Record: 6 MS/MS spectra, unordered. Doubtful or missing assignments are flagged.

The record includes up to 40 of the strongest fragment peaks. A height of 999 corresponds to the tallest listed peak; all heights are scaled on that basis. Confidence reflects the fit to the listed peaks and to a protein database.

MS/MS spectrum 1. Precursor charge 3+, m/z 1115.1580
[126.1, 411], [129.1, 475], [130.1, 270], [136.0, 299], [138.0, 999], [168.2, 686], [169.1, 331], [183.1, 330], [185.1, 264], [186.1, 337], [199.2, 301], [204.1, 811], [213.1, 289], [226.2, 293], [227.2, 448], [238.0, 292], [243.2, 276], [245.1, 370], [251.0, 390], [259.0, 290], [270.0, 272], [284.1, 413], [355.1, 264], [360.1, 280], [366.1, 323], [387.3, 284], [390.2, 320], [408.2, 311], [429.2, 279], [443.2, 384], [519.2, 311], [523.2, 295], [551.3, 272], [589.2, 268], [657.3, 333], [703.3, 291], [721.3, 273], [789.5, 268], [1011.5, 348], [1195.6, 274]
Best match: no peptide assigned

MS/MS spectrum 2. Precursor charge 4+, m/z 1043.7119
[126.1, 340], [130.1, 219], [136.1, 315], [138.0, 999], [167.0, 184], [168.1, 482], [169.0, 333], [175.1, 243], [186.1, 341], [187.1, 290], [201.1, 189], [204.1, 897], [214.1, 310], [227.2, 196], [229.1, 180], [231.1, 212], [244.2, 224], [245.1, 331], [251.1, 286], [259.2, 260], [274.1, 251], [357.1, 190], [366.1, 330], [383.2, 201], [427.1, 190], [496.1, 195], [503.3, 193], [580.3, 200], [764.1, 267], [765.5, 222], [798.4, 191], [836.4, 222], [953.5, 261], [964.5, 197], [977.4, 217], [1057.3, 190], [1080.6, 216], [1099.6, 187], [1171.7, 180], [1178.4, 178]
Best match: not identified

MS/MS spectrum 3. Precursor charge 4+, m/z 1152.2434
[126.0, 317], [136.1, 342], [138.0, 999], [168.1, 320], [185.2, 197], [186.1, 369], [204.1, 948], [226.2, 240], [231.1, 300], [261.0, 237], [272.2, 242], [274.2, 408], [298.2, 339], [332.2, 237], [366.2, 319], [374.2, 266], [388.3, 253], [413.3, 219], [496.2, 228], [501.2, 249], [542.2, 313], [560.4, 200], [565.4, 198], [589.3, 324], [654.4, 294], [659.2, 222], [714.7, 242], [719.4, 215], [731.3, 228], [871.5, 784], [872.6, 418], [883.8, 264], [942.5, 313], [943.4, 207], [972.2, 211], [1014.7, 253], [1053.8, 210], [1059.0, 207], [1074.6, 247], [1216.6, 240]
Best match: no peptide assigned

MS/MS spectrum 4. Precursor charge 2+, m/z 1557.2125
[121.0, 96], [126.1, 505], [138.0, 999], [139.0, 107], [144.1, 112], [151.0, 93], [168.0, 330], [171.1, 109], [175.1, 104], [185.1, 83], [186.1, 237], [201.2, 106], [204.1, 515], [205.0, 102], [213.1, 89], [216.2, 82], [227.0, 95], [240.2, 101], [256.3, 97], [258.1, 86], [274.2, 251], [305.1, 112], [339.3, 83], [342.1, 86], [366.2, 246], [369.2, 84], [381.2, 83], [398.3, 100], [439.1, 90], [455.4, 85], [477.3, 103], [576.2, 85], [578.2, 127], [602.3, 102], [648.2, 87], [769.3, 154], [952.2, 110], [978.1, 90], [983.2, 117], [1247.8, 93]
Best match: unidentified

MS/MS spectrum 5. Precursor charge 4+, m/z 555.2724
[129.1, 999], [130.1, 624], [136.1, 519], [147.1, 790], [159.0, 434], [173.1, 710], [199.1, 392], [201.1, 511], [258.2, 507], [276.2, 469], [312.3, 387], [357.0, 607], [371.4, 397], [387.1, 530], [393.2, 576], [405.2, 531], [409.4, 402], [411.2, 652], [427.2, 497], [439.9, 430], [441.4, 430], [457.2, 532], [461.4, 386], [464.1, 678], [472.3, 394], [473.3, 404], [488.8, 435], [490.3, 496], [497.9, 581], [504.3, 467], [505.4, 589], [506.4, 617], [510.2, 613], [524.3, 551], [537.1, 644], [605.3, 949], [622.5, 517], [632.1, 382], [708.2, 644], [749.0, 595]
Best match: not identified

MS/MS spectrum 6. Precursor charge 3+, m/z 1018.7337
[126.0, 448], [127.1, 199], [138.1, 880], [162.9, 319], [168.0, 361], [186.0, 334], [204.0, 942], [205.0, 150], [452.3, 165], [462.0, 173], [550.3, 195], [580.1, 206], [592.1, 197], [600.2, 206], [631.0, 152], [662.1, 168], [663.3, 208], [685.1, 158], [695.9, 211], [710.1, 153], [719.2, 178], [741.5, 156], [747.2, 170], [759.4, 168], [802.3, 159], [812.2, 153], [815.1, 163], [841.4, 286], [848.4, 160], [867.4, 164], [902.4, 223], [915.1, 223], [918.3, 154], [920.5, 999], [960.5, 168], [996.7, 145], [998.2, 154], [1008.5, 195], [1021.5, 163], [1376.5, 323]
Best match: no confident match

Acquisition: Sampled organism(s): Mus musculus. Spectrometer: Orbitrap Fusion Lumos. Fragment masses are of low resolution, good to about 0.5 m/z.